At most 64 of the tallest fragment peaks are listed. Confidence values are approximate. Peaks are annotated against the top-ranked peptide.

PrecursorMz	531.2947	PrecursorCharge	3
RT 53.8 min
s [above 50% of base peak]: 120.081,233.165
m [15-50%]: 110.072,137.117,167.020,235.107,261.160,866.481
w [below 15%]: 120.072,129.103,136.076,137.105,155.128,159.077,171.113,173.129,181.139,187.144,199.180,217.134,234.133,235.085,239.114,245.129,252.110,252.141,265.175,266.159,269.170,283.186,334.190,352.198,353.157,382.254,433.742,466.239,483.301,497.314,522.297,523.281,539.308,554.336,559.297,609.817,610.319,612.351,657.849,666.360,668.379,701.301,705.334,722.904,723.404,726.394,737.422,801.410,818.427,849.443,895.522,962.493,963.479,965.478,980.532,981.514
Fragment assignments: 155.128 [y1], 269.170 [y2], 382.254 [y3], 483.301 [y4], 554.336 [y5], 668.379 [y6], 866.481 [y8], 433.742 [y8²⁺], 980.532 [y9], 559.297 [y10²⁺], 609.817 [y11²⁺], 666.360 [y12²⁺], 722.904 [y13²⁺], 261.160 [b2], 612.351 [b5], 726.394 [b6], 137.117 [y1-H2O], 252.141 [y2-NH3], 657.849 [y12-NH3²⁺], 233.165 [a2], 239.114 [TH internal], 252.110 [HN internal], 334.190 [ITH-H2O internal], 352.198 [ITH internal], 353.157 [THN internal], 466.239 [ITHN internal], 110.072 [imm(H)], 120.081 [imm(F)], 610.319 [y11²⁺ M+1], 723.404 [y13²⁺ M+1]
Proposed peptide: FLITHNPTNATLNK[+8.0142], probability 99%
Mods: a heavy SILAC label on K14
Backbone bonds with an ion: 12 of 13
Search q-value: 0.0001
Precursor neutral mass: 1590.862 Da
Order not fixed by the main ion series: P7-T8

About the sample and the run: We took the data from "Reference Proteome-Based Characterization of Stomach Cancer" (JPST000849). Source organism: Homo sapiens. Sample conditions: strain: SNU-1; material: cells; health: stomach cancer; fraction: fraction 7. Cleaved with trypsin. The spectra come from Q Exactive, and fragmentation was by HCD.